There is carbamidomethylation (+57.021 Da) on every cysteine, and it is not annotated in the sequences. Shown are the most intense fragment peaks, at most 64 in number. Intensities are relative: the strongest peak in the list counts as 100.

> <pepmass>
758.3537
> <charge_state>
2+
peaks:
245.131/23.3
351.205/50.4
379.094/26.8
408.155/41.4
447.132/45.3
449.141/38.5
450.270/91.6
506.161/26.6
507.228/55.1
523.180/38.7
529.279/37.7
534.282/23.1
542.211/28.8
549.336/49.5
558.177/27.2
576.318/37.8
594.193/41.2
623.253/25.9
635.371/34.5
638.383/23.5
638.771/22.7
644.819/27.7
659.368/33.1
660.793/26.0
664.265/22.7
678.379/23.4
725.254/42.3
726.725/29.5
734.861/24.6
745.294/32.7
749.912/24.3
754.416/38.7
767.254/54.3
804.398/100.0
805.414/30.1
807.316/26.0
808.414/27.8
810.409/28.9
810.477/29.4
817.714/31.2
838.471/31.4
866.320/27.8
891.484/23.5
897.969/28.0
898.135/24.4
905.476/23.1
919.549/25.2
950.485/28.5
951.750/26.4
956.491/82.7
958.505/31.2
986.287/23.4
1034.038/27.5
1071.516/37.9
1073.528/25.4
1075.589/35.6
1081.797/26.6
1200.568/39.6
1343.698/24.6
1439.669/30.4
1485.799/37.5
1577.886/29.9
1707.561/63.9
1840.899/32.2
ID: ISDEDFMEVVFGK 99%
Backbone bonds with an ion: 7 of 12 | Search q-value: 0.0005 | Taxon: Mus musculus | Measured neutral mass: 1514.693 Da | Peptide ends: one end was not made by the enzyme | Stretches of unproven order: I1-D3, F6-M7, F11-K13
Matched peaks:
- y3, 351.205
- y4, 450.270
- y5, 549.336
- y6, 678.379
- y8, 956.491
- y9, 1071.516
- y10, 1200.568
- b5-H2O, 542.211

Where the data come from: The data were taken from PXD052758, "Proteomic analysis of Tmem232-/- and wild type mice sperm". The biological source of the sample is Mus musculus. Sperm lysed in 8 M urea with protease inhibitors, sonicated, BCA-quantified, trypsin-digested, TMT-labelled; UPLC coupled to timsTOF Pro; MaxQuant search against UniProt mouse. Recorded for this sample: material: sperm from caudal epididymis; time: 8 weeks old; multiplexed genotypes: Tmem232 knockout and wild type. Proteins were digested with trypsin. Spectrometer: timsTOF Pro. Fragment m/z values are singly charged equivalents where a charge could be assigned, and as recorded otherwise.